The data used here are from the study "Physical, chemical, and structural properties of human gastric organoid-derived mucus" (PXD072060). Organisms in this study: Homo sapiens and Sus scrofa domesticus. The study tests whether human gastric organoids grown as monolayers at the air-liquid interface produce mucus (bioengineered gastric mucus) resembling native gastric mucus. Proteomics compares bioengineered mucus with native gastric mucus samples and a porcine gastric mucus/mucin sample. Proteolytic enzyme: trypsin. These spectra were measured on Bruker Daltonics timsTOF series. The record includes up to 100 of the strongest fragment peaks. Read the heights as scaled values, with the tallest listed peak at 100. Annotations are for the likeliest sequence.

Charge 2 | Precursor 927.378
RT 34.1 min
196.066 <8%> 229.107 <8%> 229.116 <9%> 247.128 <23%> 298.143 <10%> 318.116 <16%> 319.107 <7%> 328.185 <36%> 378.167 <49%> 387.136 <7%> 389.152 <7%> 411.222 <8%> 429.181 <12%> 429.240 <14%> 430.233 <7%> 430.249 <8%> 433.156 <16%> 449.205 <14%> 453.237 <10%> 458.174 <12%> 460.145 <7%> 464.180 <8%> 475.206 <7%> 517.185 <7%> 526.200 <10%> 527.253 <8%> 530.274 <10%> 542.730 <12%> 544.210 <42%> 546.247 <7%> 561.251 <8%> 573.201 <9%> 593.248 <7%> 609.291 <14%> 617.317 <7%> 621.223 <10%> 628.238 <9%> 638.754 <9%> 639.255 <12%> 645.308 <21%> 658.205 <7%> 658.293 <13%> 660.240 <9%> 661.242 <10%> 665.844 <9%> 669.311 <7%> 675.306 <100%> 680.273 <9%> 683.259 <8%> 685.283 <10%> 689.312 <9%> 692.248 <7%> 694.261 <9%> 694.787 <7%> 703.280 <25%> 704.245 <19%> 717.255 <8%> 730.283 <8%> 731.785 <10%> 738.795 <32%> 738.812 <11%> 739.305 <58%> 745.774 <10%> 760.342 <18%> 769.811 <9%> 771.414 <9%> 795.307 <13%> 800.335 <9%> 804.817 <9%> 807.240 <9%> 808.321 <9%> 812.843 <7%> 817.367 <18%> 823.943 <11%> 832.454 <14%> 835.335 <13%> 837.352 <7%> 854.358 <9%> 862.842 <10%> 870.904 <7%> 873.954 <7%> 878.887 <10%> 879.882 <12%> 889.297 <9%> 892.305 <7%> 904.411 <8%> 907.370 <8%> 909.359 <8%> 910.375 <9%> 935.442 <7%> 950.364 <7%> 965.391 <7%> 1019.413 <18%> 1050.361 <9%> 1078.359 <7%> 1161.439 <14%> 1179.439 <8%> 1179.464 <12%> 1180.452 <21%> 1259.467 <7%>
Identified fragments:
247.13 y2
378.17 y3
449.21 y4
675.31 y6
835.34 y7
950.36 y8
229.12 b2
328.19 b3
429.24 b4
645.31 b6
760.34 b7
817.37 b8
1019.41 b10
1179.44 b11
411.22 b4-18
1161.44 b11-18
617.32 a6
429.18 internal PEAM
433.16 internal TSED
544.21 internal PEAMD
ID: EVVTSEDGSDC(+57.02)PEAMDL [0.99]
Backbone bonds with an ion: 12 of 16
Specificity: one end was not made by the enzyme
Order not fixed by the main ion series: E1-V2, S5-E6, P12-E13, D16-L17